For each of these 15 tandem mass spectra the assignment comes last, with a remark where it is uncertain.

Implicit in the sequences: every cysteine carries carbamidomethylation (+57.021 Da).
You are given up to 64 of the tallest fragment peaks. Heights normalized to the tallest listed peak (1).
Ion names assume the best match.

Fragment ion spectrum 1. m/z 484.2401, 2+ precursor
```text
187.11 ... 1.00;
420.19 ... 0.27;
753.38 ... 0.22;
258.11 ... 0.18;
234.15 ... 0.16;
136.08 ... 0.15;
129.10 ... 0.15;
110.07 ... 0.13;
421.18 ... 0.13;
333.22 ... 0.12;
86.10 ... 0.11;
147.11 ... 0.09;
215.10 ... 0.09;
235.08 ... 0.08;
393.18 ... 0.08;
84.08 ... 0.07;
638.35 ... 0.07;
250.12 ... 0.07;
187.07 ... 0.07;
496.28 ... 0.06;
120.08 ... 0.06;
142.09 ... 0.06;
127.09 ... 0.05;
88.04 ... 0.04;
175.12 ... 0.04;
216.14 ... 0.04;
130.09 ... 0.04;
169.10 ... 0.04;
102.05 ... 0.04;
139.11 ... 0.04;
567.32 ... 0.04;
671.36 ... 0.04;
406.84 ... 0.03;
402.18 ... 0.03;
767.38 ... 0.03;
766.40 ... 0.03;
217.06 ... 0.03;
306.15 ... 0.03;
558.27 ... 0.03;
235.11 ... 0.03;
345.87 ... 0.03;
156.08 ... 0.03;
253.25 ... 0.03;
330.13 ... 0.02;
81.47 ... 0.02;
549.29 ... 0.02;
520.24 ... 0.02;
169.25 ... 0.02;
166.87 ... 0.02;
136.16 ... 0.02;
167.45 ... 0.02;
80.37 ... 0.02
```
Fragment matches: 147.11 [y1], 234.15 [y2], 333.22 [y3], 496.28 [y4], 567.32 [y5], 638.35 [y6], 753.38 [y7], 215.10 [b2], 330.13 [b3], 129.10 [y1-H2O], 130.09 [y1-NH3], 216.14 [y2-H2O], 88.04 [a1], 187.11 [a2], 187.07 [internal DA], 235.11 [internal AY], 258.11 [internal DAA], 306.15 [internal AAY], 421.18 [internal DAAY], 84.08 [immonium K-NH3], 136.08 [immonium Y]
First choice: DVDAAYVSK
How sure: 99%

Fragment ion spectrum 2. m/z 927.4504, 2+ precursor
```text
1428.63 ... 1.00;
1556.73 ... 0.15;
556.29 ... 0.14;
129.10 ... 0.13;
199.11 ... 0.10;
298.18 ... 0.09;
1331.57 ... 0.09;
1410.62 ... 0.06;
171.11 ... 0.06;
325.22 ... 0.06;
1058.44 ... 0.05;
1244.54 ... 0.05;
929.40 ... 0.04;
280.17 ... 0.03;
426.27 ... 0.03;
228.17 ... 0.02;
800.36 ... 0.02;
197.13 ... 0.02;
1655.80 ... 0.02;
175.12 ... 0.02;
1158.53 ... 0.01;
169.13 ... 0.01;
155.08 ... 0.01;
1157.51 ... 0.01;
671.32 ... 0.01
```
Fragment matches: 175.12 [y1], 556.29 [y4], 671.32 [y5], 800.36 [y6], 929.40 [y7], 1058.44 [y8], 1157.51 [y9], 1244.54 [y10], 1331.57 [y11], 1428.63 [y12], 1556.73 [y13], 1655.80 [y14], 199.11 [b2], 298.18 [b3], 426.27 [b4], 1410.62 [y12-H2O], 280.17 [b3-H2O], 171.11 [a2], 169.13 [internal PV-CO], 197.13 [internal PV], 228.17 [internal VK], 325.22 [internal PVK]
First choice: TPVKPSSVEEEDSFFR
How sure: 99%

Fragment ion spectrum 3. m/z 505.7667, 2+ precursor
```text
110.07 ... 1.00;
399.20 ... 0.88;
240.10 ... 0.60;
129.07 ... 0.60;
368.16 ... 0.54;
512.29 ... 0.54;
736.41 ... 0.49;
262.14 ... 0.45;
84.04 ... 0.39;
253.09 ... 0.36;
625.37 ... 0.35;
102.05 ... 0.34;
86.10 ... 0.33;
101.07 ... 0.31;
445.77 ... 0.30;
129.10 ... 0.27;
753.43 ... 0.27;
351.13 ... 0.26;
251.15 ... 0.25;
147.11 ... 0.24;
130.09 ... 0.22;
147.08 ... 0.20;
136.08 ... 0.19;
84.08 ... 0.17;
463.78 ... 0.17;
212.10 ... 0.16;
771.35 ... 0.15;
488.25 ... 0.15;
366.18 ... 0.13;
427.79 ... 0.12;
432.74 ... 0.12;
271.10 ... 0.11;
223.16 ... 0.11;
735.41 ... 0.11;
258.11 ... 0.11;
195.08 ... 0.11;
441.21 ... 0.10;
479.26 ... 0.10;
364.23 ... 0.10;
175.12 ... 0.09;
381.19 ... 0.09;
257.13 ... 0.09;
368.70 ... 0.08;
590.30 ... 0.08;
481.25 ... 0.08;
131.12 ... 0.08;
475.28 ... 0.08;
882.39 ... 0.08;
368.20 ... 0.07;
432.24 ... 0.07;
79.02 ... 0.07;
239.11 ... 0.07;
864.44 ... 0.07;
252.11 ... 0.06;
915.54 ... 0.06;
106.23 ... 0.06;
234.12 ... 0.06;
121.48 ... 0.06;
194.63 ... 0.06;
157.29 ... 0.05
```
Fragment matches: 147.11 [y1], 262.14 [y2], 399.20 [y3], 512.29 [y4], 625.37 [y5], 753.43 [y6], 258.11 [b2], 129.10 [y1-H2O], 130.09 [y1-NH3], 381.19 [y3-H2O], 735.41 [y6-H2O], 736.41 [y6-NH3], 368.70 [y6-NH3²⁺], 432.24 [y7-H2O²⁺], 432.74 [y7-NH3²⁺], 240.10 [b2-H2O], 368.16 [b3-H2O], 102.05 [a1], 223.16 [internal LH-CO], 251.15 [internal LH], 253.09 [internal HD], 257.13 [internal QQ], 364.23 [internal LLH], 366.18 [internal LHD], 84.04 [immonium E-H2O], 84.08 [immonium K-NH3], 86.10 [immonium L/I], 101.07 [immonium Q], 110.07 [immonium H]
First choice: EQQLLHDK
How sure: 99%

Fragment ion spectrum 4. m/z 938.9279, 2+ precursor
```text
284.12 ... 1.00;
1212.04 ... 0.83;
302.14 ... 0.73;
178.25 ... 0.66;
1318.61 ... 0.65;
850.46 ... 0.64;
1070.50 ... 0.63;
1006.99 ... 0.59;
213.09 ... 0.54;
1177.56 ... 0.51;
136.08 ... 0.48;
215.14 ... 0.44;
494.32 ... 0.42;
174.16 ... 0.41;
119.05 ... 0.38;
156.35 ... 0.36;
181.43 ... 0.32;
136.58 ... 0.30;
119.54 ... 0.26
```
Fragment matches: 213.09 [b2], 284.12 [b3], 136.08 [immonium Y]
First choice: DPAVLRYM[Oxidation]FCSM[Oxidation]AQR
How sure: 60%

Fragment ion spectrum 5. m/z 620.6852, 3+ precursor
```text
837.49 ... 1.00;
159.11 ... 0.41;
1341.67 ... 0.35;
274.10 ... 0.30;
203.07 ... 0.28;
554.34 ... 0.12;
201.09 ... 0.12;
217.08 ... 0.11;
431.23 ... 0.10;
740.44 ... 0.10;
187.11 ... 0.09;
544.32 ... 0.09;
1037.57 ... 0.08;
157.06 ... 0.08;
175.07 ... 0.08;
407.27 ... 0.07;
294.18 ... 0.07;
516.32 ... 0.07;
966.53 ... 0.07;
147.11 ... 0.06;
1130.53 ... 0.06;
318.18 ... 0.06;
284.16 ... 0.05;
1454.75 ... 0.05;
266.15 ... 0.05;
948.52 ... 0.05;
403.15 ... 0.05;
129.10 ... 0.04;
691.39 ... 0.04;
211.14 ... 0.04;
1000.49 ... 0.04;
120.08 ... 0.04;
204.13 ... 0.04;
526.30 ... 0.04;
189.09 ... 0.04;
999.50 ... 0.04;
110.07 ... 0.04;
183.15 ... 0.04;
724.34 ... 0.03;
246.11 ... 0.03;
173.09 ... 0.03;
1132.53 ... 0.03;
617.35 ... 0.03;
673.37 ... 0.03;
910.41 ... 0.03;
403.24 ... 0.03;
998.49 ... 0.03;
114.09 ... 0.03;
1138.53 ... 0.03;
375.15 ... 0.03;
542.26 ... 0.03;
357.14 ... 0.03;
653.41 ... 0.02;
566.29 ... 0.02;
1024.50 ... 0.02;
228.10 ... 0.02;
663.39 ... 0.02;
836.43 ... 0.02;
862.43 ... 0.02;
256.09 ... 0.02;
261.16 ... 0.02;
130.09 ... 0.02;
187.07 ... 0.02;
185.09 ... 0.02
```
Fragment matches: 147.11 [y1], 653.41 [y5], 966.53 [y8], 837.49 [b7], 129.10 [y1-H2O], 130.09 [y1-NH3], 948.52 [y8-H2O], 256.09 [internal GES-H2O], 274.10 [internal GES], 375.15 [internal TGES], 110.07 [immonium H], 120.08 [immonium F]
First choice: FALYKLTGESPIHQKK
How sure: 85%

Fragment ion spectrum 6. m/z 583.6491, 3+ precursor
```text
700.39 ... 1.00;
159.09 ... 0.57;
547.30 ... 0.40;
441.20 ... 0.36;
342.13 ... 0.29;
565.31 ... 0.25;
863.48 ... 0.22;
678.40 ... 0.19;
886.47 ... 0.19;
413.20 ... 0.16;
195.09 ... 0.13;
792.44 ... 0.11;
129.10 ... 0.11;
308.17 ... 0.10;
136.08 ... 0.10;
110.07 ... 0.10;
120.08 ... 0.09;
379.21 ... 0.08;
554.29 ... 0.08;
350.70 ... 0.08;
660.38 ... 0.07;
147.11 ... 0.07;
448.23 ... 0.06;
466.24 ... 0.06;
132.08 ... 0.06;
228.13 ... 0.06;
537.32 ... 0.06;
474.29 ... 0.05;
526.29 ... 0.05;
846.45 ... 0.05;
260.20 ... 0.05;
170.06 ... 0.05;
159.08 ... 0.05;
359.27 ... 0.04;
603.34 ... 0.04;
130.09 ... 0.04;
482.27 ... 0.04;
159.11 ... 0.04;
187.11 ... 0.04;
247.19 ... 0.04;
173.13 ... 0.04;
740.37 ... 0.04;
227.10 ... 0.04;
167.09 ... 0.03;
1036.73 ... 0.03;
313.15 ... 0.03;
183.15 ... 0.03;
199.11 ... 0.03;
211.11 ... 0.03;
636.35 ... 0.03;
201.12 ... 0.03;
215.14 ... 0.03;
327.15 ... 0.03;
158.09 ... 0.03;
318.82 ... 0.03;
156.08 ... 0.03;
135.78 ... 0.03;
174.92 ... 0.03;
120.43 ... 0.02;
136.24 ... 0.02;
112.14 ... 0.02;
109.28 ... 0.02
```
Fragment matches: 147.11 [y1], 260.20 [y2], 359.27 [y3], 474.29 [y4], 603.34 [y5], 700.39 [y6], 350.70 [y6²⁺], 886.47 [y7], 846.45 [y15²⁺], 195.09 [b2], 308.17 [b3], 379.21 [b4], 466.24 [b5], 565.31 [b6], 678.40 [b7], 792.44 [b8], 863.48 [b9], 129.10 [y1-H2O], 130.09 [y1-NH3], 448.23 [b5-H2O], 547.30 [b6-H2O], 660.38 [b7-H2O], 167.09 [a2], 537.32 [a6], 159.08 [internal AS], 159.11 [internal SV-CO], 187.11 [internal SV], 199.11 [internal PE-CO], 227.10 [internal PE], 228.13 [internal LN], 342.13 [internal PED], 441.20 [internal PEDV], 110.07 [immonium H], 159.09 [immonium W]
First choice: GHIASVLNAWPEDVIK
How sure: 99%

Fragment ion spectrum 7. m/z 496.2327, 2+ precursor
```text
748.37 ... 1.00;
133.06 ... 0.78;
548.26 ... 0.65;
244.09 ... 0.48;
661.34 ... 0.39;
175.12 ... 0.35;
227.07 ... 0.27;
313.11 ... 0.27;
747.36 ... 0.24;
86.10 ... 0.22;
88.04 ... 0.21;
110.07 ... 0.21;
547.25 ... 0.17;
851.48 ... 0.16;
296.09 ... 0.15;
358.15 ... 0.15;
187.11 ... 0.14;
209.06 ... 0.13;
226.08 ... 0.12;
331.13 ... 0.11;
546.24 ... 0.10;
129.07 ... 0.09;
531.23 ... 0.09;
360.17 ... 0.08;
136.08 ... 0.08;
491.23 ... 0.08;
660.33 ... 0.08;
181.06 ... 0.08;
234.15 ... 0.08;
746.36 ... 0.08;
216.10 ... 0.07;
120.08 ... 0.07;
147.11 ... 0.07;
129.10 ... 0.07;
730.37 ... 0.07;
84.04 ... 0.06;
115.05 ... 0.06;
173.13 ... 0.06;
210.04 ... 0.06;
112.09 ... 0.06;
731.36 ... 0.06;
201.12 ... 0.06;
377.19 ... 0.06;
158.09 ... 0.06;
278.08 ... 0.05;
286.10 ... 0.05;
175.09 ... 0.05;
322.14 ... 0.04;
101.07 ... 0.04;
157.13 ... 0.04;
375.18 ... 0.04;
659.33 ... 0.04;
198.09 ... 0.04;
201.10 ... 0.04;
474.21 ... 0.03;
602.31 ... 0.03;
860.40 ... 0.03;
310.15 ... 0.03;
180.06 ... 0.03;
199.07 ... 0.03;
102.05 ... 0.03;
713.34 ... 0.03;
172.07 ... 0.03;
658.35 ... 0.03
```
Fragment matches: 175.12 [y1], 661.34 [y5], 748.37 [y6], 244.09 [b2], 331.13 [b3], 158.09 [y1-NH3], 730.37 [y6-H2O], 860.40 [y7-NH3], 226.08 [b2-H2O], 227.07 [b2-NH3], 313.11 [b3-H2O], 216.10 [a2], 84.04 [immonium E-H2O], 102.05 [immonium E], 112.09 [immonium R-NH3]
First choice: NESRNESR
How sure: 30%
Other possibilities: ENSLQEDR isolated at M+1 15%
Different peptides fit this precursor.

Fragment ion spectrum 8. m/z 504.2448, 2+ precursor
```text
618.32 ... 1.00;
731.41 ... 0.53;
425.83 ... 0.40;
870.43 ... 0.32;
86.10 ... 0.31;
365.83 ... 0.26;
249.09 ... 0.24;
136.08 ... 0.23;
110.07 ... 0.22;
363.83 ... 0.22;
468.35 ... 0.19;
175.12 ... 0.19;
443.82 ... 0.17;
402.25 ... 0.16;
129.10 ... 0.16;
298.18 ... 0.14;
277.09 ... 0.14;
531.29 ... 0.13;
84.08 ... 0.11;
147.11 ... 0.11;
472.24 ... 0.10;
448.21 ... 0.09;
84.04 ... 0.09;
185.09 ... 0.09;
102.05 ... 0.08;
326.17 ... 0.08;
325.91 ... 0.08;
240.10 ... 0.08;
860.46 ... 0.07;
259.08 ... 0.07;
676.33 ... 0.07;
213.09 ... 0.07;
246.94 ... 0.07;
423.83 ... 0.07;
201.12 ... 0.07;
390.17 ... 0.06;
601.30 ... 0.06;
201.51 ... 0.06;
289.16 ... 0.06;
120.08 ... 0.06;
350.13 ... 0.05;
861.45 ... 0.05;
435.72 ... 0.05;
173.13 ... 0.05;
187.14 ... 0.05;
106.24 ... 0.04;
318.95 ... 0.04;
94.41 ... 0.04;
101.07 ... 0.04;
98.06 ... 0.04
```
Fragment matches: 175.12 [y1], 531.29 [y5], 618.32 [y6], 731.41 [y7], 860.46 [y8], 277.09 [b2], 390.17 [b3], 601.30 [y6-NH3], 213.09 [b2-CH4SO], 259.08 [b2-H2O], 326.17 [b3-CH4SO], 249.09 [a2], 472.24 [p-CH4SO²⁺], 84.04 [immonium E-H2O], 86.10 [immonium L/I], 102.05 [immonium E]
First choice: M[Oxidation]ELSAVGER
How sure: 99%

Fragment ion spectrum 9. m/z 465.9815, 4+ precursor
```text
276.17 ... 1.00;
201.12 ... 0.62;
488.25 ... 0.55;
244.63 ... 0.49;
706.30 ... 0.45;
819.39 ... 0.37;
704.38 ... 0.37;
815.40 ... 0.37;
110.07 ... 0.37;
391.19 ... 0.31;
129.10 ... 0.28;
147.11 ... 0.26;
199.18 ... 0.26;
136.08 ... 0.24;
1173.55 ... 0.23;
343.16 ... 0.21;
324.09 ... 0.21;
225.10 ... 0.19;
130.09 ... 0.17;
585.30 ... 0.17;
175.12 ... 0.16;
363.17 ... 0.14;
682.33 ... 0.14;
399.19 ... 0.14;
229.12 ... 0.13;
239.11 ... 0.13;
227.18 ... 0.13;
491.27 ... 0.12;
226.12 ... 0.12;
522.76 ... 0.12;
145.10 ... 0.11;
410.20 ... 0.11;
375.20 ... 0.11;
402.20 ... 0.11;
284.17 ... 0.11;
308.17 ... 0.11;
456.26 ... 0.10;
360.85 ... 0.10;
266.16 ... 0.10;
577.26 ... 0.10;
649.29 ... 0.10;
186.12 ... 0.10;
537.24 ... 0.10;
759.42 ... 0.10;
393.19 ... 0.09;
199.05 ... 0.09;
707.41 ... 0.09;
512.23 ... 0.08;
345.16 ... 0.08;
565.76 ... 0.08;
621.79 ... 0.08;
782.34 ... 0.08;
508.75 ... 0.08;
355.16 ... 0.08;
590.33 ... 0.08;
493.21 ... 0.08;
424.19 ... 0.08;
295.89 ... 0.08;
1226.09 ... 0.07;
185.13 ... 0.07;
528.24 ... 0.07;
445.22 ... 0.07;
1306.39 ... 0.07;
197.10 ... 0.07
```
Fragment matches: 175.12 [y1], 276.17 [y2], 391.19 [y3], 488.25 [y4], 244.63 [y4²⁺], 308.17 [b3], 682.33 [b6], 819.39 [b7], 410.20 [b7²⁺], 522.76 [b9²⁺], 1173.55 [b10], 621.79 [b11-H2O²⁺], 355.16 [internal PQE], 512.23 [internal HTCL], 110.07 [immonium H]
First choice: VAHTCLHPQESLPDTR
How sure: 99%

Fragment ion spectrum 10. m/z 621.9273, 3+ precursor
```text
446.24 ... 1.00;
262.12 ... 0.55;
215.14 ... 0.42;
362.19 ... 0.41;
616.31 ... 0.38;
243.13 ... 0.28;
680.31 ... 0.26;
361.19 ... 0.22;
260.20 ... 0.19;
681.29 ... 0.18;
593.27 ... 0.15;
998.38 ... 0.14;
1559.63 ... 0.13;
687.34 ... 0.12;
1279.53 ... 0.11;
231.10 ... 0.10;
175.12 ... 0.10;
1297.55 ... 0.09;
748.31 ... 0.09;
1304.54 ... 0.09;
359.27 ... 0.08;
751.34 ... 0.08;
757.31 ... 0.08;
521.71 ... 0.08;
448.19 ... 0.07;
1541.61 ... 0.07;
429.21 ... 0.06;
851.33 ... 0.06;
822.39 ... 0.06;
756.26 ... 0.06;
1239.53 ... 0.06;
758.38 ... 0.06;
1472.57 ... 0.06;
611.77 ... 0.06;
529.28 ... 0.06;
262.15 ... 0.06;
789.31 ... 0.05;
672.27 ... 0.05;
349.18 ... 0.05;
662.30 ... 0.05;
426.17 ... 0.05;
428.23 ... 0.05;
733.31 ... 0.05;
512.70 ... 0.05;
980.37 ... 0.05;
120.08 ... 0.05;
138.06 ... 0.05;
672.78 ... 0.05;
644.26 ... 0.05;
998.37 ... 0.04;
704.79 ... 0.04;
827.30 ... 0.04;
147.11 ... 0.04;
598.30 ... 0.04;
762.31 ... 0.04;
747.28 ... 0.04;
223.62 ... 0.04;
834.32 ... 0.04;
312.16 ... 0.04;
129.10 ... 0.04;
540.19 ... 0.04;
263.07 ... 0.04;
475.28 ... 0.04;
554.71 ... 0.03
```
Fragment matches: 175.12 [y1], 361.19 [y3], 822.39 [y7], 1239.53 [y11], 758.38 [y7-CH4SO], 611.77 [y11-NH3²⁺]
First choice: SDAGMYTCVGTNM[Oxidation]VGER
How sure: 90%

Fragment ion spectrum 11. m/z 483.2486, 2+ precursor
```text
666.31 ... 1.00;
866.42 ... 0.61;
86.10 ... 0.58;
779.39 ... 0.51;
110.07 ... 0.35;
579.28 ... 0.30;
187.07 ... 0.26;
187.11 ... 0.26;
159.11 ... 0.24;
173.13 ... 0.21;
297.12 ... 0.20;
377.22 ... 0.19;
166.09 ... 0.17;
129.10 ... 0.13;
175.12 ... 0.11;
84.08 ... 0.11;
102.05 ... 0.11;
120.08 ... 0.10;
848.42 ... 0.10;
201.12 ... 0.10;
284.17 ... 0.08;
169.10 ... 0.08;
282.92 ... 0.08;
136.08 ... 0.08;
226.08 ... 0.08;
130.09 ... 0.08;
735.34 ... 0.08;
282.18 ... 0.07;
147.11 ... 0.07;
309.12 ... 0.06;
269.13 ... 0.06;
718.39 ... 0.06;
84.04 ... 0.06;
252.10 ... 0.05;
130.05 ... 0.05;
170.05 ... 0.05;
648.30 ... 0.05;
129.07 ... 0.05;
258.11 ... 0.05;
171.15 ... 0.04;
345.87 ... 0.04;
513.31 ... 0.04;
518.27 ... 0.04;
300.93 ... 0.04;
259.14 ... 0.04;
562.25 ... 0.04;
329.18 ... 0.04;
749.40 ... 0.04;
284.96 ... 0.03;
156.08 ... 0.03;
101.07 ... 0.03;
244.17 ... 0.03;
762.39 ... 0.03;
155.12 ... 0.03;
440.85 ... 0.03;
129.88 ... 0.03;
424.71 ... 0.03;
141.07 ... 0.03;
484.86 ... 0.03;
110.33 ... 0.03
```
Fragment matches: 175.12 [y1], 377.22 [y3], 579.28 [y5], 666.31 [y6], 779.39 [y7], 866.42 [y8], 187.11 [b2], 259.14 [y2-NH3], 562.25 [y5-NH3], 648.30 [y6-H2O], 848.42 [y8-H2O], 424.71 [y8-H2O²⁺], 169.10 [b2-H2O], 282.18 [b3-H2O], 159.11 [a2], 173.13 [internal SL-CO], 201.12 [internal SL], 86.10 [immonium L/I]
First choice: VSLSSDTTR
How sure: 99%

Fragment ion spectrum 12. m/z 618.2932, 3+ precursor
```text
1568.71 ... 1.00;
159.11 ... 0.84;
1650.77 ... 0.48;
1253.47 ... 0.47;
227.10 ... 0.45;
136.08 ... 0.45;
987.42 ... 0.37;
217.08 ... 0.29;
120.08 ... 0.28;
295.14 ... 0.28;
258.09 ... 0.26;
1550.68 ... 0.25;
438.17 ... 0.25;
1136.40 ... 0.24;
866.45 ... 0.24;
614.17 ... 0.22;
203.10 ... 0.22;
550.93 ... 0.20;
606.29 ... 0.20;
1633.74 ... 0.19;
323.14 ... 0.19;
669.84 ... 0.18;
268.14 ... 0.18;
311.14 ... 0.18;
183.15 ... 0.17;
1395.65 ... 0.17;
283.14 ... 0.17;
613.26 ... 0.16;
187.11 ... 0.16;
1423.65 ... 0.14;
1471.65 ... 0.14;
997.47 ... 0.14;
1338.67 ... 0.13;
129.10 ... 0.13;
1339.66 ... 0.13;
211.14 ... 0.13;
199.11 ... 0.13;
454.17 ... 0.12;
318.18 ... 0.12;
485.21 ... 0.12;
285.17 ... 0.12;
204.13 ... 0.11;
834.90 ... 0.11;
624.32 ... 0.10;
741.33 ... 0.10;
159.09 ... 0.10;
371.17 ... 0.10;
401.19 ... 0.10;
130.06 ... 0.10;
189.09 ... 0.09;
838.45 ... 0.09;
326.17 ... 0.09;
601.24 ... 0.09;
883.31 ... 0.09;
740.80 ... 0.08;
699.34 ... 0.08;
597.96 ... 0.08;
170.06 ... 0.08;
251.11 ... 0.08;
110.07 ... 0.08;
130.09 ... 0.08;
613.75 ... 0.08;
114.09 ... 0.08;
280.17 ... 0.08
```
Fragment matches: 203.10 [y3²⁺], 1338.67 [y11], 669.84 [y11²⁺], 129.10 [y1-H2O], 130.09 [y1-NH3], 120.08 [immonium F]
First choice: QQEELM[Oxidation]KAFETPEEK
How sure: 40%
Other possibilities: EFMDTTGERSPSPLTGK 10%
Different peptides fit this precursor.

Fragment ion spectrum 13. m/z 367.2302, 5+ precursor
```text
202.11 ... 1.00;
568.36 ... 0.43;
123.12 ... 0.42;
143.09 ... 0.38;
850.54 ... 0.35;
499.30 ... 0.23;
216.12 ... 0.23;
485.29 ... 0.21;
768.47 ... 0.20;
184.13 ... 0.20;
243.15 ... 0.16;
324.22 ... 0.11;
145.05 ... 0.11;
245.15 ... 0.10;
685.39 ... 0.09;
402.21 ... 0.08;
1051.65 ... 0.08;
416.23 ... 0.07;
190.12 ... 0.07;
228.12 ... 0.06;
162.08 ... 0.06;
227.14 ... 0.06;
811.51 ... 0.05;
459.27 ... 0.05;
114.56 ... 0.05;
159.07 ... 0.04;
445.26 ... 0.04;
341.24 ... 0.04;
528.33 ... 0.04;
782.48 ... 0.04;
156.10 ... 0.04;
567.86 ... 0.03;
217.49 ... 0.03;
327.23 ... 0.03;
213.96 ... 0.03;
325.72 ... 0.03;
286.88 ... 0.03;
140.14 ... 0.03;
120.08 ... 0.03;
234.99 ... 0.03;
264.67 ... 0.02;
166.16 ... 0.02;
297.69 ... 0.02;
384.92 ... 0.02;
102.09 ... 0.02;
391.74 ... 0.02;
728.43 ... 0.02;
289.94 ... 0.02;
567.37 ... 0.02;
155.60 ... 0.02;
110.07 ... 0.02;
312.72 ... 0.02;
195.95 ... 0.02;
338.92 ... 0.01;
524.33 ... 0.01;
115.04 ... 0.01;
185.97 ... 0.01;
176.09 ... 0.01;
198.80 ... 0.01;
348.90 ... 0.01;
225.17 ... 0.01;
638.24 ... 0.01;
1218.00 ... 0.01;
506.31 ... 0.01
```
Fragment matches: 324.22 [y5²⁺], 811.51 [y14²⁺], 120.08 [immonium F]
First choice: LPILFAIGVNFLIFVR
How sure: 60%

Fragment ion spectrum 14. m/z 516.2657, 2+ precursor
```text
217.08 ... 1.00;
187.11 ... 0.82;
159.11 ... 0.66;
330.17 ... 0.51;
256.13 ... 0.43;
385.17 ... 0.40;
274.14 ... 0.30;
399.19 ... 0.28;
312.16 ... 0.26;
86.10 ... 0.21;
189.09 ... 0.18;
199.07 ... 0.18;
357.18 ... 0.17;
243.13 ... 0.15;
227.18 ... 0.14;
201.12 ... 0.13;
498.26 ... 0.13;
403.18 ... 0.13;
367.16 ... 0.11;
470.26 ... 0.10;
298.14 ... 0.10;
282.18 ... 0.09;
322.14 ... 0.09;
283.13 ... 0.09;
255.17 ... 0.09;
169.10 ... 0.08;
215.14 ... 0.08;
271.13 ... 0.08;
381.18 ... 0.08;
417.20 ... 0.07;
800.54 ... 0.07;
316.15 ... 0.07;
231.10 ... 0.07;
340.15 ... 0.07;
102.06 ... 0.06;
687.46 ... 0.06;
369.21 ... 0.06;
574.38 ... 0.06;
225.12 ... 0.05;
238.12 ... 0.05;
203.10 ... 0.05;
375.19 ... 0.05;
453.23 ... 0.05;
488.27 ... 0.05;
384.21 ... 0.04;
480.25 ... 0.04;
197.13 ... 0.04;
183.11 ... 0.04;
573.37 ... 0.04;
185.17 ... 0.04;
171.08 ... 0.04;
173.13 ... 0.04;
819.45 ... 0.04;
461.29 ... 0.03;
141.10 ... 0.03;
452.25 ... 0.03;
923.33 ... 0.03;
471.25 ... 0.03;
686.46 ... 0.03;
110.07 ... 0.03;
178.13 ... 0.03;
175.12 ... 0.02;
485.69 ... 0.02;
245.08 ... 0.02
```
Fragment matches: nothing assigned
First choice: unknown

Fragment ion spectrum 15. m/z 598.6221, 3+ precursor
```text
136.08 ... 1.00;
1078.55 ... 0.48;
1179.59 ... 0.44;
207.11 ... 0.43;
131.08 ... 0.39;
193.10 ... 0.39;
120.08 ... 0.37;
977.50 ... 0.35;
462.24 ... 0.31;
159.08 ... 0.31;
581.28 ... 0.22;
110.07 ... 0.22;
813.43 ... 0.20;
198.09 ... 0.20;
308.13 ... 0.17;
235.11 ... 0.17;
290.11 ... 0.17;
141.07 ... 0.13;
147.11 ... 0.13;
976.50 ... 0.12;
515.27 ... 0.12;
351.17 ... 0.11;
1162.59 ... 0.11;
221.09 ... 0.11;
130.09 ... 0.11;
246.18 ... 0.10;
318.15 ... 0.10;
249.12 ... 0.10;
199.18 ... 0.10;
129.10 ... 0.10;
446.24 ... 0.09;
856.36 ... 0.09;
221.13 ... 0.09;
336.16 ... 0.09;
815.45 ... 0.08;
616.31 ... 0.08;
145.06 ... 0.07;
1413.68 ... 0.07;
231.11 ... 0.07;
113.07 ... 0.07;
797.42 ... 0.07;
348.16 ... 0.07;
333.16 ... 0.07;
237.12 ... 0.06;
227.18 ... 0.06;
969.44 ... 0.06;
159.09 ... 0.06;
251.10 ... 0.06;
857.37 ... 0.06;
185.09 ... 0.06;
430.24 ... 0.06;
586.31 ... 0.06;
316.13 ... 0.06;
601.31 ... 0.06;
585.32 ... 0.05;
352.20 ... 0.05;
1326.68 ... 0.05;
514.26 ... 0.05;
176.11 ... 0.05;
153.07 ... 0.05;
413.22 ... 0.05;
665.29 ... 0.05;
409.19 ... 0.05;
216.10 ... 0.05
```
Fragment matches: nothing assigned
First choice: not identified

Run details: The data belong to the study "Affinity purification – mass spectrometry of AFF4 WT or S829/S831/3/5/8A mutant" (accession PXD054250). Derived from Homo sapiens. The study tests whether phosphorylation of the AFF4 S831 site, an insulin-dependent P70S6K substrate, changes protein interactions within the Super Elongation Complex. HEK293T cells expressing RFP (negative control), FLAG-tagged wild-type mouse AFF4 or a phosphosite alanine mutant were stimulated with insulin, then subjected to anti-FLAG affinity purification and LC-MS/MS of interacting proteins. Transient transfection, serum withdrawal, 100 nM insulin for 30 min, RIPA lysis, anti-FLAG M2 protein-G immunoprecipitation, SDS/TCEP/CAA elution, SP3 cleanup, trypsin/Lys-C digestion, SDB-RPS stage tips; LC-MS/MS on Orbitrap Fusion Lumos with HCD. The digest was prepared with trypsin. Instrument = Orbitrap Fusion Lumos. Fragments with a clear isotope pattern were recalculated as singly charged ions.